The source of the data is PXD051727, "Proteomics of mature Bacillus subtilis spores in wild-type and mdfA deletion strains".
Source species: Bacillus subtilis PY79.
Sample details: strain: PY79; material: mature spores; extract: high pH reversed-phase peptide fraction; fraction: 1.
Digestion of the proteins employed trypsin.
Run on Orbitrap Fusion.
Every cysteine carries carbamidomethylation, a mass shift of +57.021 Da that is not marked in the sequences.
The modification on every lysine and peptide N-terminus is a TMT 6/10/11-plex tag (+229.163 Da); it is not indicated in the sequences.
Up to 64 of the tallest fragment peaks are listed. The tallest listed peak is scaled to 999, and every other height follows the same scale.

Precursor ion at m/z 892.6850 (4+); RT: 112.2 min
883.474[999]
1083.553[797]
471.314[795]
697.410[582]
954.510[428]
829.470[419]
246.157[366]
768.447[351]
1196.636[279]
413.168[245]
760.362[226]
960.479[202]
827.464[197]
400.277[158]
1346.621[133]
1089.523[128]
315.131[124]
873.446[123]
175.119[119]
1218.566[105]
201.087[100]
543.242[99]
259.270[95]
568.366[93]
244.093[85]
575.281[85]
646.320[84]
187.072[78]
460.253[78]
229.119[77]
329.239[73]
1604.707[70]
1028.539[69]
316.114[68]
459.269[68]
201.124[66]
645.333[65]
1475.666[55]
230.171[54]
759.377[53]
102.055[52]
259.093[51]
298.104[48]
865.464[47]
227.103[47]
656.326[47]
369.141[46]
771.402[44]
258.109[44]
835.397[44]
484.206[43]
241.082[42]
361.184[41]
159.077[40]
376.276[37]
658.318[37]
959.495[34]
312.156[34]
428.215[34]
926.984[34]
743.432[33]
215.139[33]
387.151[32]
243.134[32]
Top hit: VAAPEADAELIDLDQAIEEGAEESLNADVNAR
Confidence: 90%
Modified residues: only the fixed ones | Precursor mass error: -8.9 ppm | Explained intensity: 72% | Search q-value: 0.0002 | Protein match: Surfactin synthase subunit 1 (srfAA, P27206) | Location: 568-599 | Neutral mass: 3566.711 Da
Fragment ions: 175.119 (y1), 246.157 (y2), 459.269 (y4), 645.333 (y6), 759.377 (y7), 959.495 (y9), 329.239 (b1), 400.277 (b2), 471.314 (b3), 568.366 (b4), 697.410 (b5), 768.447 (b6), 883.474 (b7), 954.510 (b8), 1083.553 (b9), 1196.636 (b10), 865.464 (b7-H2O), 159.077 (int. AD-CO), 187.072 (int. AD), 201.087 (int. EA), 201.124 (int. SL), 215.139 (int. EL-CO), 227.103 (int. PE), 229.119 (int. ID), 241.082 (int. EE-H2O), 243.134 (int. EL), 244.093 (int. DQ), 258.109 (int. ADA), 259.093 (int. EE), 298.104 (int. EAD-H2O), 315.131 (int. DQA), 316.114 (int. EAD), 387.151 (int. EADA), 413.168 (int. PEAD), 428.215 (int. LDQA), 484.206 (int. PEADA), 102.055 (Imm-E), 230.171 (cleaved tag)